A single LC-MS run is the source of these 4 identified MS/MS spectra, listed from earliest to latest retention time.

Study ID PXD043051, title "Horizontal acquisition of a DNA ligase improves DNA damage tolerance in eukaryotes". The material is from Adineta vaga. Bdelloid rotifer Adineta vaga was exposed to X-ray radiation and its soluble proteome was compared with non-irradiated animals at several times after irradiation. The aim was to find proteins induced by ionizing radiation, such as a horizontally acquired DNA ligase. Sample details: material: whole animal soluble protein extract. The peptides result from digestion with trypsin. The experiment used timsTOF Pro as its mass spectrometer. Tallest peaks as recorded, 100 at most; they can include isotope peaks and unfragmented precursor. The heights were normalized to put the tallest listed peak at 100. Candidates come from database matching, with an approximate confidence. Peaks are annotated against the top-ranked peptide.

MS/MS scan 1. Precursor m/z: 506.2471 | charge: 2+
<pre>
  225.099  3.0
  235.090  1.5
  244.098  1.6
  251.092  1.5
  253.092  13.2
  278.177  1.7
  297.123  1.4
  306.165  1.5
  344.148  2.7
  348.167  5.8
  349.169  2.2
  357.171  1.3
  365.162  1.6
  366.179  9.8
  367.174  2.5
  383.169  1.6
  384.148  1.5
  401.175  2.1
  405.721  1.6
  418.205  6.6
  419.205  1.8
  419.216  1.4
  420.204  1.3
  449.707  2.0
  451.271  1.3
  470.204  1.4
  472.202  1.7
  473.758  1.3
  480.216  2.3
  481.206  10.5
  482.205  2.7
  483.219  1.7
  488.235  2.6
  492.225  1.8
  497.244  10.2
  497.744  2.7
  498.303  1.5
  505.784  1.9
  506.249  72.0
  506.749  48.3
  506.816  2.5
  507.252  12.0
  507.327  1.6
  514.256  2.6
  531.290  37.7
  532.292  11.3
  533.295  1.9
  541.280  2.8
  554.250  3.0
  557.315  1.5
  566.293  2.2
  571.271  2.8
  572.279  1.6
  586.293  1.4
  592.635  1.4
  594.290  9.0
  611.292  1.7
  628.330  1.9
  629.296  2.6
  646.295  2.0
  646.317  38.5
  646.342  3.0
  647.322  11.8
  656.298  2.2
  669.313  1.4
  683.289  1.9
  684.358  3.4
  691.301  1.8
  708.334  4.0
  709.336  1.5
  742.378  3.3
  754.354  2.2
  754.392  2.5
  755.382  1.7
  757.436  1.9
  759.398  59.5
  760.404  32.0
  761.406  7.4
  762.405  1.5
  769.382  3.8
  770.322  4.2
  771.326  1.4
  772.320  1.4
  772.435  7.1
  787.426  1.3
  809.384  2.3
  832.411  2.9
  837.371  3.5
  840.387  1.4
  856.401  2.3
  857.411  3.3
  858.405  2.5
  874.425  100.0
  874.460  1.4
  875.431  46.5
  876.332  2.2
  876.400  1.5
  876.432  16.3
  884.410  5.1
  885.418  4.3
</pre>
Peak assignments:
m/z 418.205: y3 +NER
m/z 531.290: y4 +L
m/z 759.398: y6 +VE
m/z 874.425: y7 +D
m/z 253.092: b2 +HD
m/z 481.206: b4 +VE
m/z 594.290: b5 +L
m/z 708.334: b6 +N
m/z 837.371: b7 +E
m/z 401.175: y3-NH3
m/z 514.256: y4-NH3
m/z 742.378: y6-NH3
m/z 857.411: y7-NH3
m/z 691.301: b6-NH3
m/z 225.099: a2
m/z 566.293: a5
m/z 809.384: a7
m/z 497.244: p-H2O++
m/z 506.249: p++
m/z 344.148: int DVE
m/z 419.205: y3 isotope
m/z 482.205: b4 isotope
m/z 497.744: p-H2O++ isotope
m/z 506.749: p++ isotope
m/z 507.252: p++ 2nd isotope
m/z 532.292: y4 isotope
m/z 533.295: y4 2nd isotope
m/z 709.336: b6 isotope
m/z 760.404: y6 isotope
m/z 761.406: y6 2nd isotope
m/z 762.405: y6 3rd isotope
m/z 875.431: y7 isotope
m/z 876.432: y7 2nd isotope
Sequences that fit:
1. HDVELNER 99%
PTMs: none
Chemical formula: C41H66N14O16
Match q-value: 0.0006
From protein: Cysteine--tRNA ligase, cytoplasmic (XAT740_LOCUS21870, A0A814U009)
Protein positions: 475-482

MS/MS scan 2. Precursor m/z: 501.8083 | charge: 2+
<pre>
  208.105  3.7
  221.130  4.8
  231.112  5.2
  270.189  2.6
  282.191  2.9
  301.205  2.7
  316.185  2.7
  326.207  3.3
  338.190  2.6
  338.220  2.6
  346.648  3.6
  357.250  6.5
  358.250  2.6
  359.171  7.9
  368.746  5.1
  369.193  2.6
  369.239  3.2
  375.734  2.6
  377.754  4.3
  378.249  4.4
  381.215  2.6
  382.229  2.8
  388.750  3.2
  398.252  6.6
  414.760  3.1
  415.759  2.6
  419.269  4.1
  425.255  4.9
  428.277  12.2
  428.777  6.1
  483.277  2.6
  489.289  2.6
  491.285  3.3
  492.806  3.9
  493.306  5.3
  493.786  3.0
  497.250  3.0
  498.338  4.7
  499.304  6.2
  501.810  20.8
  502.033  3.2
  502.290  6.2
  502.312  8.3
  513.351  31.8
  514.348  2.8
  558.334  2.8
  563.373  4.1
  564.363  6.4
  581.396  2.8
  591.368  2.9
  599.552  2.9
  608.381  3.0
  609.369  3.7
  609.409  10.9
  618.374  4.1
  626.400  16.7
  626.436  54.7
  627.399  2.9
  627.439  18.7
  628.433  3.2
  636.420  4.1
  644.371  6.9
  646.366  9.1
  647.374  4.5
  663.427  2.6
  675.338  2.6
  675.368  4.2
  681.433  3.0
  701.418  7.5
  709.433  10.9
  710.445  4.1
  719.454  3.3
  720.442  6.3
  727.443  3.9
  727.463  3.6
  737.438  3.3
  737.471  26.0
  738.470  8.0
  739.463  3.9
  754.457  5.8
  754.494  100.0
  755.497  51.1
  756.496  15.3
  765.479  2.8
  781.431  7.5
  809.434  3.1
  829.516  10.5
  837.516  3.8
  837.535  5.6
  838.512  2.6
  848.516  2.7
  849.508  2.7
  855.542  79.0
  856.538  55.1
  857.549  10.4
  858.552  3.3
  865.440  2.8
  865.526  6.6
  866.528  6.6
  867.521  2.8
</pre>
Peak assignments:
m/z 357.250: y3 +PLK
m/z 513.351: y4 +R
m/z 626.436: y5 +L
m/z 754.494: y6 +Q
m/z 377.754: y6++
m/z 855.542: y7 +T
m/z 428.277: y7++
m/z 646.366: b5
m/z 609.409: y5-NH3
m/z 737.471: y6-NH3
m/z 369.239: y6-NH3++
m/z 837.535: y7-H2O
m/z 419.269: y7-H2O++
m/z 231.112: b2-H2O
m/z 359.171: b3-H2O
m/z 221.130: a2
m/z 618.374: a5
m/z 492.806: p-H2O++
m/z 501.810: p++
m/z 398.252: int QLR
m/z 358.250: y3 isotope
m/z 428.777: y7++ isotope
m/z 502.312: p++ isotope
m/z 627.439: y5 isotope
m/z 647.374: b5 isotope
m/z 738.470: y6-NH3 isotope
m/z 755.497: y6 isotope
m/z 756.496: y6 2nd isotope
Sequences that fit:
1. FTQLRPLK 99%
PTMs: none
Chemical formula: C47H79N13O11
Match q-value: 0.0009

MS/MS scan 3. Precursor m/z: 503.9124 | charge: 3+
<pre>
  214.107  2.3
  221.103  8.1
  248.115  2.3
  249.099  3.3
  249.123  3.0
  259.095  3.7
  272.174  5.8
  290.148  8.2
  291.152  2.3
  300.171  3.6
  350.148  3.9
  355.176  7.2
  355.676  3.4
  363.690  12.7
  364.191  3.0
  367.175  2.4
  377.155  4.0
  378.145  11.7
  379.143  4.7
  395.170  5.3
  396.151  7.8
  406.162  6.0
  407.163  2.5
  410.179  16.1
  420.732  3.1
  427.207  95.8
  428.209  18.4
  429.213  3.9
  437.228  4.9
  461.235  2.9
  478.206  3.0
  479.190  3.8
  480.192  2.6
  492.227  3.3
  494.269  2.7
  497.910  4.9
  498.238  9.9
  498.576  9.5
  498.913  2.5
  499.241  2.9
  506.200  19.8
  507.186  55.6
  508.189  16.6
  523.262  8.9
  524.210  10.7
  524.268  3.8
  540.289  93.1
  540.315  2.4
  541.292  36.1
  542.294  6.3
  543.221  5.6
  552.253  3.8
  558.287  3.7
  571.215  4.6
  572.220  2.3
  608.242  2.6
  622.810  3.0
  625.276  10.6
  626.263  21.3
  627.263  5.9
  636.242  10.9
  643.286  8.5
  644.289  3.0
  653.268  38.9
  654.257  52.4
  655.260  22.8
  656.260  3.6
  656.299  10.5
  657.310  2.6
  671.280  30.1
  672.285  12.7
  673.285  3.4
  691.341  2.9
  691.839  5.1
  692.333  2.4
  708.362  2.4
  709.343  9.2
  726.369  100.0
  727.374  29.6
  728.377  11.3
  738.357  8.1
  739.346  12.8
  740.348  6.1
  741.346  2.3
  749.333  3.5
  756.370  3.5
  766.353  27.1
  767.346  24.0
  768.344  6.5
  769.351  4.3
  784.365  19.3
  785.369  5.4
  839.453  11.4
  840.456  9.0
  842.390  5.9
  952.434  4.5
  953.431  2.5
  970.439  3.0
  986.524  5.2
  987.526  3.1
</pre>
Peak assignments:
m/z 290.148: y2 +DR
m/z 427.207: y3 +H
m/z 214.107: y3++
m/z 540.289: y4 +L
m/z 726.369: y5 +W
m/z 363.690: y5++
m/z 839.453: y6 +I
m/z 986.524: y7 +F
m/z 558.287: y8++ +E
m/z 622.810: y9++ +E
m/z 691.341: y10++ +H
m/z 395.170: b3 +QHE
m/z 524.210: b4 +E
m/z 671.280: b5 +F
m/z 784.365: b6 +I
m/z 970.439: b7 +W
m/z 410.179: y3-NH3
m/z 523.262: y4-NH3
m/z 708.362: y5-H2O
m/z 709.343: y5-NH3
m/z 355.176: y5-NH3++
m/z 248.115: b2-H2O
m/z 249.099: b2-NH3
m/z 377.155: b3-H2O
m/z 378.145: b3-NH3
m/z 506.200: b4-H2O
m/z 507.186: b4-NH3
m/z 653.268: b5-H2O
m/z 654.257: b5-NH3
m/z 766.353: b6-H2O
m/z 767.346: b6-NH3
m/z 952.434: b7-H2O
m/z 367.175: a3
m/z 643.286: a5
m/z 756.370: a6
m/z 497.910: p-H2O+++
m/z 498.238: p-NH3+++
m/z 259.095: int EE
m/z 300.171: int IW
m/z 396.151: int HEE
m/z 406.162: int EEF
m/z 543.221: int HEEF
m/z 291.152: y2 isotope
m/z 355.676: y5-NH3++ isotope
m/z 364.191: y5++ isotope
m/z 407.163: int EEF isotope
m/z 428.209: y3 isotope
m/z 429.213: y3 2nd isotope
m/z 498.576: p-NH3+++ isotope
m/z 498.913: p-NH3+++ 2nd isotope
m/z 508.189: b4-NH3 isotope
m/z 524.268: y4-NH3 isotope
m/z 541.292: y4 isotope
m/z 542.294: y4 2nd isotope
m/z 644.289: a5 isotope
m/z 655.260: b5-NH3 isotope
m/z 656.260: b5-NH3 2nd isotope
m/z 672.285: b5 isotope
m/z 673.285: b5 2nd isotope
m/z 727.374: y5 isotope
m/z 728.377: y5 2nd isotope
m/z 768.344: b6-NH3 isotope
m/z 769.351: b6-NH3 2nd isotope
m/z 785.369: b6 isotope
m/z 840.456: y6 isotope
m/z 953.431: b7-H2O isotope
m/z 987.526: y7 isotope
Sequences that fit:
1. QHEEFIWLHDR 99%
PTMs: none
Chemical formula: C69H96N20O19
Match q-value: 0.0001

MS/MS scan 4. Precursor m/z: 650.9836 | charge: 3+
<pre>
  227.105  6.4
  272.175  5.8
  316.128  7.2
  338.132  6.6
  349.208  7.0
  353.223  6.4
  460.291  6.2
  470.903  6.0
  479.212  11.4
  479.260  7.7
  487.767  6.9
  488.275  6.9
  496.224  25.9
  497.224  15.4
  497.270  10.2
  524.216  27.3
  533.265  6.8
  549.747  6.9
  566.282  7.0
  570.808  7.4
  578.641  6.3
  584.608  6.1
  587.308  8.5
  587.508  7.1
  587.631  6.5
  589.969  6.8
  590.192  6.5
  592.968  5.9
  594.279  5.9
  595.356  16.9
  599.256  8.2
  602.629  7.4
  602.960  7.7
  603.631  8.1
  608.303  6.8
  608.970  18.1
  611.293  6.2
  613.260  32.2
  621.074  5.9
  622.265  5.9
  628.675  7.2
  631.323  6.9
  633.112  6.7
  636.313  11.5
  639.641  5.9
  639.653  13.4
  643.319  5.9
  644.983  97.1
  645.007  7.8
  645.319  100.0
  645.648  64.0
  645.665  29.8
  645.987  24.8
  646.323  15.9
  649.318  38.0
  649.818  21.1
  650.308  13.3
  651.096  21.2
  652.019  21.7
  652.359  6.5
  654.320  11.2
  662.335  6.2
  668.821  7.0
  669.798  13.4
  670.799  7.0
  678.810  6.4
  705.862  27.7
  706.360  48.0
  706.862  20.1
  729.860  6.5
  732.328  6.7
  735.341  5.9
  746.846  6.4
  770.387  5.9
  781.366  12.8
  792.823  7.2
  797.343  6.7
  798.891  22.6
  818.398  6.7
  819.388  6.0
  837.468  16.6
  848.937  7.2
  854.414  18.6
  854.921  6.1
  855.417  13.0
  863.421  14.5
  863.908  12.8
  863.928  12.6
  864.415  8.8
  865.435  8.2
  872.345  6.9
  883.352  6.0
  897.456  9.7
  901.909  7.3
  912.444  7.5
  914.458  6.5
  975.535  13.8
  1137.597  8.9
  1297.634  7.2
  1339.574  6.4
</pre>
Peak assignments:
m/z 349.208: y3 +TTK
m/z 595.356: y5 +VF
m/z 837.468: y7 +EL
m/z 487.767: y8++ +H
m/z 1137.597: y9 +Y
m/z 1297.634: y10 +C[Carbamidomethyl]
m/z 649.318: y10++
m/z 705.862: y11++ +L
m/z 798.891: y12++ +W
m/z 863.421: y13++ +E
m/z 608.303: y14+++ +P
m/z 654.320: b5
m/z 622.265: b9++
m/z 678.810: b10++ +L
m/z 479.260: y8-NH3++
m/z 854.414: y13-H2O++
m/z 338.132: b3-NH3
m/z 524.216: b4-NH3
m/z 636.313: b5-H2O
m/z 797.343: b6-NH3
m/z 613.260: b9-H2O++
m/z 1339.574: b10-NH3
m/z 669.798: b10-H2O++
m/z 644.983: p-H2O+++
m/z 227.105: int PE
m/z 316.128: int EW
m/z 645.319: p-H2O+++ isotope
m/z 645.648: p-H2O+++ 2nd isotope
m/z 645.987: p-H2O+++ 3rd isotope
m/z 649.818: y10++ isotope
m/z 854.921: y13-H2O++ isotope
m/z 863.928: y13++ isotope
Sequences that fit:
1. QPEWLC[Carbamidomethyl]YHELVFTTK 99%
PTMs: carbamidomethylation on C6
Chemical formula: C91H131N21O25S
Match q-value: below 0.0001